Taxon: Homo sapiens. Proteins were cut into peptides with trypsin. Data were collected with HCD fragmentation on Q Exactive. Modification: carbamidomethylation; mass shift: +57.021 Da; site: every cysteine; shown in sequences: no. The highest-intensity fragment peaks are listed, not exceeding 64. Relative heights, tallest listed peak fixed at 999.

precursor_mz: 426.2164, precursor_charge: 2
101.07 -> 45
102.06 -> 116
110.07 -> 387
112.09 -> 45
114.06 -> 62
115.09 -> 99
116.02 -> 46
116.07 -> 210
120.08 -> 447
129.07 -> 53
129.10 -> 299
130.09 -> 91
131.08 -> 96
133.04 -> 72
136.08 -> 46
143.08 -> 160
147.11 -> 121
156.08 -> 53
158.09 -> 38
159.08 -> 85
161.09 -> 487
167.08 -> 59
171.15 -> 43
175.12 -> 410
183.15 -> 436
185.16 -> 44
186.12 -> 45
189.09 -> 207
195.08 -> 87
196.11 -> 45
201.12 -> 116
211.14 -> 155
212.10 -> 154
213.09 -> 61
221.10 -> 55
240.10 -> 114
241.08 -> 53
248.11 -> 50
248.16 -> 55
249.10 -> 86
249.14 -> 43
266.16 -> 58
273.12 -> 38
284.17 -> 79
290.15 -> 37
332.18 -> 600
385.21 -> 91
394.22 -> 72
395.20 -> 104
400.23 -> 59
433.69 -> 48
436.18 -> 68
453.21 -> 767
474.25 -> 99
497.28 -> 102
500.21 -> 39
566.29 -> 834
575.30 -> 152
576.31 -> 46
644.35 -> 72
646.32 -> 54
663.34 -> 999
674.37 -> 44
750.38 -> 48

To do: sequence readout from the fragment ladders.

The precursor appears at m/z 426.2164 with charge 2+; its neutral mass is 850.418 Da.

y series read C-terminus first; origin at water plus a proton (19.018):
y1 175.12: +156.10 = R
y2 290.15: +115.03 = D
y3 453.21: +163.06 = Y
y4 566.29: +113.08 = L/I
y5 663.34: +97.05 = P
y6 750.38: +87.04 = S
From: last y ion; to: whole peptide (MH+); difference: 101.05 = T

TSPLYDR is the matched peptide, and its calculated mass is 850.418 Da. The masses do not tell L from I, so that choice is not read from the ladders.

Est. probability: 0.99
Interpreted peaks:
  112.09 R-NH3 immonium
  136.08 Y immonium
  158.09 y1-NH3
  161.09 a2
  175.12 y1
  183.15 int PL-CO
  189.09 b2
  211.14 int PL
  273.12 y2-NH3
  290.15 y2
  332.18 y5++
  436.18 y3-NH3
  453.21 y3
  566.29 y4
  646.32 y5-NH3
  663.34 y5
  750.38 y6